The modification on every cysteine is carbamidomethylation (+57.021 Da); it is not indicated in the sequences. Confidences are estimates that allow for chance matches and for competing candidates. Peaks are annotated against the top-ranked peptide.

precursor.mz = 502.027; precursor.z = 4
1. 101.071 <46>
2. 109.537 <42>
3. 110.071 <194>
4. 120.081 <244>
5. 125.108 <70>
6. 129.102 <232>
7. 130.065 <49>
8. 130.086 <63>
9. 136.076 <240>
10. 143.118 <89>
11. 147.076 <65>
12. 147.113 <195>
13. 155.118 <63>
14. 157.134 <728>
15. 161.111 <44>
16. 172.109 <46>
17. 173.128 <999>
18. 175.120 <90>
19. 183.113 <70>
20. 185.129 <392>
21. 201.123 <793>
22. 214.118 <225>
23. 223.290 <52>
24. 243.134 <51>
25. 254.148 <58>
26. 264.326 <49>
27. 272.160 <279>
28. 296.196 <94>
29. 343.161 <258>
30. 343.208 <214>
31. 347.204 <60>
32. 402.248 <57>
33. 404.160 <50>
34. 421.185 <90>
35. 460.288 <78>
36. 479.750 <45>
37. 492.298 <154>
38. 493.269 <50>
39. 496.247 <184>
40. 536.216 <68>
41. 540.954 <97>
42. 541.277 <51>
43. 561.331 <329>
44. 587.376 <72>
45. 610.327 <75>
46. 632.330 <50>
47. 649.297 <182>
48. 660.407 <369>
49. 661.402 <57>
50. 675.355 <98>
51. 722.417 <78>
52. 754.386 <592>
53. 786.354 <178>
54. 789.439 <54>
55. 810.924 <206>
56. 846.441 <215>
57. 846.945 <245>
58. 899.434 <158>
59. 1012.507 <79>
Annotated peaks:
  110.071 immonium H
  129.102 y1-H2O+
  130.086 y1-NH3+
  147.113 y1+
  157.134 internal LA-CO
  173.128 a2+
  183.113 b2-H2O+
  185.129 internal LA
  201.123 b2+
  254.148 internal SLA-H2O
  272.160 internal SLA
  296.196 b3-H2O+
  404.160 y3-NH3+
  421.185 y3+
  536.216 y4+
  540.954 y14+++
  649.297 y5+
  675.355 y11++
  754.386 y13++
  786.354 y6+
  810.924 y14++
  846.441 y15++
  846.945 y15++ M+1
  899.434 y7+
Rank 1: LSLAISASHLILHIDCNK - 99%
Modified residues: only the fixed ones; Theoretical neutral mass: 2004.0826 Da; Share of listed intensity explained: 62%; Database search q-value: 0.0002; Neutral mass: 2004.079 Da; Order taken from the database: L1-S2, S6-A7, S8-I11, C16-N17

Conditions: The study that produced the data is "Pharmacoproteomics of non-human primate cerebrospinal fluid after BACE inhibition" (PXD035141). This one is from Macaca mulatta. Sample details: material: cerebrospinal fluid. Protein digestion was performed with trypsin. Fragmentation: HCD; instrument: Q Exactive.